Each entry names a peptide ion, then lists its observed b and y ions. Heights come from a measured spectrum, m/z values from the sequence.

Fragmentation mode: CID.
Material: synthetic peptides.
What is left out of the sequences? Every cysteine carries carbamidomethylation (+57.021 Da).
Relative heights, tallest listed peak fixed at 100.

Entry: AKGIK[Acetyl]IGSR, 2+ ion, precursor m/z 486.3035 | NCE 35
175.119	1	y1
200.139	16	b2
257.161	1	b3
262.151	2	y2
301.685	1	y5^2
319.172	13	y3
327.221	7	b6^2
370.245	5	b4
386.737	1	y7^2
432.257	14	y4
450.785	16	y8^2
540.350	7	b5
602.362	31	y5
653.434	9	b6
710.456	2	b7
715.446	7	y6
772.468	100	y7
797.488	2	b8

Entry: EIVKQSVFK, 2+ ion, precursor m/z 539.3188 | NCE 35
243.134	22	b2
294.181	43	y2
368.721	26	y6^2
393.250	4	y3
418.255	100	y7^2
474.797	43	y8^2
480.282	43	y4
598.356	4	b5
608.340	57	y5
736.435	70	y6
784.456	13	b7
835.504	78	y7
931.525	17	b8

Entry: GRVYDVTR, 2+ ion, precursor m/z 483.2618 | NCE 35
175.119	12	y1
214.130	3	b2
238.634	1	b4^2
276.167	2	y2
296.148	5	b5^2
313.198	3	b3
327.166	3	y5^2
375.235	81	y3
376.701	11	y6^2
396.206	5	b7^2
454.751	9	y7^2
476.262	5	b4
490.262	3	y4
591.289	100	b5
653.325	10	y5
690.357	11	b6
752.394	16	y6
791.405	12	b7

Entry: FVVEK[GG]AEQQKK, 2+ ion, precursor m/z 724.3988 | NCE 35
247.144	10	b2
275.208	8	y2
330.687	1	y5^2
346.213	8	b3
403.266	14	y3
475.255	8	b4
487.275	13	y7^2
523.269	2	b8^2
531.325	54	y4
551.796	20	y8^2
587.299	6	b9^2
601.330	100	y9^2
650.865	66	y10^2
651.346	8	b10^2
660.367	29	y5
717.393	4	b5
731.405	24	y6
788.430	13	b6
917.473	16	b7
973.543	39	y7
1045.531	11	b8
1102.585	25	y8
1173.590	15	b9
1201.654	21	y9
1300.722	43	y10
1301.685	25	b10